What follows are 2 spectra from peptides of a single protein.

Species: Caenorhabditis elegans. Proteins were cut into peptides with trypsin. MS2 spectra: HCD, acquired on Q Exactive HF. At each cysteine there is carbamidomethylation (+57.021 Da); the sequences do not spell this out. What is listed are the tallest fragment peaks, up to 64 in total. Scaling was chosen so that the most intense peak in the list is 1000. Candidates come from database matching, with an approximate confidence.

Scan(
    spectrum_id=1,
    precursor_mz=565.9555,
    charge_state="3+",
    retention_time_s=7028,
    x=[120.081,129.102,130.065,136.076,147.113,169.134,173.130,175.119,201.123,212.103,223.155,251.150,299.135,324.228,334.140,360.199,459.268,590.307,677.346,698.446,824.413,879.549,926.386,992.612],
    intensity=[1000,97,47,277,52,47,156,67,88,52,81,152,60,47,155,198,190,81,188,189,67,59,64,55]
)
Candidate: LSPNSPYLFSMVGQR (near certain, 99%)
Assigned peaks:
  120.081 imm(F)
  136.076 imm(Y)
  360.199 y(3)
  459.268 y(4)
  677.346 y(6)
  173.130 a(2)
  201.123 b(2)
  590.307 y(5)
  824.413 y(7)
  175.119 y(1)
  299.135 SPN internal
  212.103 PN internal

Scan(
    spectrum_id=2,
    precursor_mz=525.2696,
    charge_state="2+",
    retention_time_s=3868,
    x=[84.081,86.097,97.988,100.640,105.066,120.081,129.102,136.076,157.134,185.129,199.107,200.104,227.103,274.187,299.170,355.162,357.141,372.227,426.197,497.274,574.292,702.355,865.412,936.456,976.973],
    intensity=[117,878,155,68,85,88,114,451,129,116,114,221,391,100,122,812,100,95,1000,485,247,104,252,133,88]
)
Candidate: IAYQNGEVR (very likely, 90%)
Assigned peaks:
  86.097 imm(L/I)
  136.076 imm(Y)
  865.412 y(7)
  574.292 y(5)
  936.456 y(8)
  157.134 a(2)
  185.129 b(2)
  702.355 y(6)
  274.187 y(2)

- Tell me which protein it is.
  Protein unc-33 (unc-33, Q01630).

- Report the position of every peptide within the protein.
  IAYQNGEVR (755-763), LSPNSPYLFSMVGQR (774-788).

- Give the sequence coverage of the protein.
  24 of 854 residues (3%).